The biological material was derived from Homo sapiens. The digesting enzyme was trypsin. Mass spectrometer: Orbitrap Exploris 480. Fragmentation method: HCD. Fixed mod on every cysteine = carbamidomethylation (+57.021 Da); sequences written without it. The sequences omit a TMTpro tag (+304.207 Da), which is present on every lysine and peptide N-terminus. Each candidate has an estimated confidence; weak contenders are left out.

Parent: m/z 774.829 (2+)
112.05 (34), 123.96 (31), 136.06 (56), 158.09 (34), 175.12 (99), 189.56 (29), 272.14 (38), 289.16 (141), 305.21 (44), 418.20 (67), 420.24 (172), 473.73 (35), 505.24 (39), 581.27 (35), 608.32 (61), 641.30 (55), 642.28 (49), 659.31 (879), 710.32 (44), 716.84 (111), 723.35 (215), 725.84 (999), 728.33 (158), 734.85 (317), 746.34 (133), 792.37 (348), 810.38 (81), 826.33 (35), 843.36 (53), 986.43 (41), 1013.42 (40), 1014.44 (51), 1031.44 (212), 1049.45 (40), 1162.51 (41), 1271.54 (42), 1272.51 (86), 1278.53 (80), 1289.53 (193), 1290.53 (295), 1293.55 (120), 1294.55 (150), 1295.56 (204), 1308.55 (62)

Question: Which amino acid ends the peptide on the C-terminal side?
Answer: Arginine, symbol R.

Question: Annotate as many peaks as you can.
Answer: 158.09 [y1-17] | 175.12 [y1] | 272.14 [y2-17] | 289.16 [y2] | 305.21 [whole tag] | 418.20 [y3] | 420.24 [b1] | 505.24 [y4] | 608.32 [b3] | 641.30 [y6-18] | 642.28 [y6-17] | 659.31 [y6] | 723.35 [b4] | 725.84 [precursor-98(2+)] | 728.33 [y7-98] | 792.37 [b5-98] | 843.36 [y8-98] | 1031.44 [y10-98] | 1162.51 [b9-98]

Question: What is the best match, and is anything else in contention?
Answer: DSTDS[Phospho]PGSENR
Confidence in the match: 0.99